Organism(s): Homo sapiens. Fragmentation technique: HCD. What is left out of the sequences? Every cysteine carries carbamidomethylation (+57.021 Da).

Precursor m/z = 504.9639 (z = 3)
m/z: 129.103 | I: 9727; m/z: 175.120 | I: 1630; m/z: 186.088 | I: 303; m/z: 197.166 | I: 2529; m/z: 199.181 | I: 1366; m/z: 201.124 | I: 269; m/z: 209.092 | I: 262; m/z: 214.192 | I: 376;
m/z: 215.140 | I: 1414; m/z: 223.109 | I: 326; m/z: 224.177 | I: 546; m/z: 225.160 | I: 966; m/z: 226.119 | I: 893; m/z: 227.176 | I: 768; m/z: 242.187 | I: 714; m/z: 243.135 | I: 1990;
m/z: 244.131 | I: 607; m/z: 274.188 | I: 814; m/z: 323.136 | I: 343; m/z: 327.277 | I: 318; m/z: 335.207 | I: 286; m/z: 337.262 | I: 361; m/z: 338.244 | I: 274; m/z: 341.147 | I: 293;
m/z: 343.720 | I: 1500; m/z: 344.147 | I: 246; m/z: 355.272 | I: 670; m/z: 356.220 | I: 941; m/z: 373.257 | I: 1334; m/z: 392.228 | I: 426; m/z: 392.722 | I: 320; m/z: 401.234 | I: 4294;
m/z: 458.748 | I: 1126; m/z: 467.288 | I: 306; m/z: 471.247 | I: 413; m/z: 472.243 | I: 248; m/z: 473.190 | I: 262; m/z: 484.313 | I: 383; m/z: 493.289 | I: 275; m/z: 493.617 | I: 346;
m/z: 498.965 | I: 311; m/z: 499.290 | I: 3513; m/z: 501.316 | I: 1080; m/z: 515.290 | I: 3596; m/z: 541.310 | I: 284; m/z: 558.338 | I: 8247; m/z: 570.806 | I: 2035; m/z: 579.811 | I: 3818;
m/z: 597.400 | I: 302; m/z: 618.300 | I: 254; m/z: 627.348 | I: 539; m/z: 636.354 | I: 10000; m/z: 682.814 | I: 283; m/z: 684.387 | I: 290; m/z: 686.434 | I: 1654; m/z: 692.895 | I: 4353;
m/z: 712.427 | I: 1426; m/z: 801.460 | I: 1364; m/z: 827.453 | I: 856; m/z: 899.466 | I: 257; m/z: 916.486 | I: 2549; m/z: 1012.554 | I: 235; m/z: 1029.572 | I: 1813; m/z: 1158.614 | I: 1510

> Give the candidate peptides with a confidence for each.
{"KIIELDDKGQVVR": "99%"}

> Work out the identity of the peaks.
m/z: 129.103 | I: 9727 ?; m/z: 175.120 | I: 1630 y1; m/z: 186.088 | I: 303 GQ internal; m/z: 197.166 | I: 2529 ?; m/z: 199.181 | I: 1366 II-28 internal; m/z: 201.124 | I: 269 ?; m/z: 209.092 | I: 262 ?; m/z: 214.192 | I: 376 a2;
m/z: 215.140 | I: 1414 IE-28 internal; m/z: 223.109 | I: 326 ?; m/z: 224.177 | I: 546 b2-18; m/z: 225.160 | I: 966 b2-17; m/z: 226.119 | I: 893 ?; m/z: 227.176 | I: 768 II internal; m/z: 242.187 | I: 714 b2; m/z: 243.135 | I: 1990 IE internal;
m/z: 244.131 | I: 607 DK internal; m/z: 274.188 | I: 814 y2; m/z: 323.136 | I: 343 ?; m/z: 327.277 | I: 318 a3; m/z: 335.207 | I: 286 y6-17^2+; m/z: 337.262 | I: 361 b3-18; m/z: 338.244 | I: 274 b3-17; m/z: 341.147 | I: 293 ?;
m/z: 343.720 | I: 1500 y6^2+; m/z: 344.147 | I: 246 LDD internal; m/z: 355.272 | I: 670 b3; m/z: 356.220 | I: 941 IIE internal; m/z: 373.257 | I: 1334 y3; m/z: 392.228 | I: 426 y7-18^2+; m/z: 392.722 | I: 320 y7-17^2+; m/z: 401.234 | I: 4294 y7^2+;
m/z: 458.748 | I: 1126 y8^2+; m/z: 467.288 | I: 306 b4-17; m/z: 471.247 | I: 413 IELD internal; m/z: 472.243 | I: 248 LDDK internal; m/z: 473.190 | I: 262 ELDD internal; m/z: 484.313 | I: 383 b4; m/z: 493.289 | I: 275 ?; m/z: 493.617 | I: 346 ?;
m/z: 498.965 | I: 311 prec-18^3+; m/z: 499.290 | I: 3513 prec-17^3+; m/z: 501.316 | I: 1080 y4; m/z: 515.290 | I: 3596 y9^2+; m/z: 541.310 | I: 284 y5-17; m/z: 558.338 | I: 8247 y5; m/z: 570.806 | I: 2035 ?; m/z: 579.811 | I: 3818 y10^2+;
m/z: 597.400 | I: 302 b5; m/z: 618.300 | I: 254 ?; m/z: 627.348 | I: 539 y11-18^2+; m/z: 636.354 | I: 10000 y11^2+; m/z: 682.814 | I: 283 ?; m/z: 684.387 | I: 290 y12-17^2+; m/z: 686.434 | I: 1654 y6; m/z: 692.895 | I: 4353 y12^2+;
m/z: 712.427 | I: 1426 b6; m/z: 801.460 | I: 1364 y7; m/z: 827.453 | I: 856 b7; m/z: 899.466 | I: 257 y8-17; m/z: 916.486 | I: 2549 y8; m/z: 1012.554 | I: 235 ?; m/z: 1029.572 | I: 1813 y9; m/z: 1158.614 | I: 1510 y10